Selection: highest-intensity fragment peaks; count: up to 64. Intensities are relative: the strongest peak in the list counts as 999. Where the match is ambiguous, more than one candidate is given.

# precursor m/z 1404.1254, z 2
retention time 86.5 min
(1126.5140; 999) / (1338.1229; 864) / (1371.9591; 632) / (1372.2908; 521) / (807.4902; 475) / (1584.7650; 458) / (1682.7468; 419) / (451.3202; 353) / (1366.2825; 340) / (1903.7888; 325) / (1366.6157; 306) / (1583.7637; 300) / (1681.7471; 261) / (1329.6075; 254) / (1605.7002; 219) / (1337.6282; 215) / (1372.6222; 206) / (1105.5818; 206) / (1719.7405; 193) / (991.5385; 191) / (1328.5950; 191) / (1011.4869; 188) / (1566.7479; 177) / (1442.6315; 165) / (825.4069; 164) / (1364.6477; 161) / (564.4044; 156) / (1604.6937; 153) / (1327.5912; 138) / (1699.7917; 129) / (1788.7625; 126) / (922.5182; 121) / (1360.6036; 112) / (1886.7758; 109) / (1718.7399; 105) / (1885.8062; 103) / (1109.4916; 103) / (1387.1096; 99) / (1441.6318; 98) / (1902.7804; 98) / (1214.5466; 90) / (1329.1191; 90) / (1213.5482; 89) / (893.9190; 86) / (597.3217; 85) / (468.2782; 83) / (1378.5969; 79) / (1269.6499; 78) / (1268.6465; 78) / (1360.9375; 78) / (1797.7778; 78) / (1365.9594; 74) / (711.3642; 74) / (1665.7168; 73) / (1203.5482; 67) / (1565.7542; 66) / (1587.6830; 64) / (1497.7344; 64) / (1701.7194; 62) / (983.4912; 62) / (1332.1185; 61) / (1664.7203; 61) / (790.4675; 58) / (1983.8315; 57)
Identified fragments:
451.3202,y1 +K[TMTpro]
564.4044,y2 +I
807.4902,y4 +NE
922.5182,y5 +D
1203.5482,y7 +NS[Phospho]
1366.6157,y8 +Y
1681.7471,y11 +SNN
468.2782,b1 +[TMTpro]-Y
597.3217,b2 +E
711.3642,b3 +N
825.4069,b4 +N
1011.4869,b5 +W
1126.5140,b6 +D
1213.5482,b7 +S
1327.5912,b8 +N
1441.6318,b9 +N
1604.6937,b10 +Y
1718.7399,b11 +N
790.4675,y4-NH3
991.5385,y6-H3PO4
1105.5818,y7-H3PO4
1268.6465,y8-H3PO4
1583.7637,y11-H3PO4
1664.7203,y11-NH3
1109.4916,b6-NH3
1587.6830,b10-NH3
1701.7194,b11-NH3
1902.7804,b13-H3PO4
983.4912,a5
1214.5466,b7 isotope
1269.6499,y8-H3PO4 isotope
1328.5950,b8 isotope
1329.6075,b8 2nd isotope
1442.6315,b9 isotope
1584.7650,y11-H3PO4 isotope
1605.7002,b10 isotope
1665.7168,y11-NH3 isotope
1682.7468,y11 isotope
1719.7405,b11 isotope
Ranking:
* [TMTpro]-YENNWDSNNYNS[Phospho]DNEIK[TMTpro] - 99%
Molecular formula: C105[13C]14H174N27[15N]4O45P
Intensity explained: 60%
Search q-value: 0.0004
Organism: Plasmodium falciparum
Neutral mass: 2806.236 Da

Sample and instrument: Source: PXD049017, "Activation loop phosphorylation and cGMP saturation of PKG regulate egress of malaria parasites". Sample origin: Plasmodium falciparum 3D7. The study examines how stimulation loop phosphorylation (T695) and cGMP binding regulate the Plasmodium falciparum cGMP-dependent protein kinase PKG during egress. Schizonts from a PKG-GFP control line and rapamycin-treated T695A and T695E mutant lines were synchronised with compound 2, released for 15 minutes, and profiled by TMTpro 18-plex phosphoproteomics. All conditions are mixed in each run. Experimental condition: strain: 3D7; material: schizonts; treatment: compound 2 for 2 h then washout for 15 min; extract: phosphopeptides (SMOAC TiO2 and Fe-NTA), high pH reversed-phase fraction; tmt mix: PKG-GFP control, pkg T695A and pkg T695E lines (rapamycin treated), 3 biological x 2 technical replicates; fraction: 4. The enzyme used for digestion was trypsin. How were the spectra acquired? On Orbitrap Eclipse, using CID.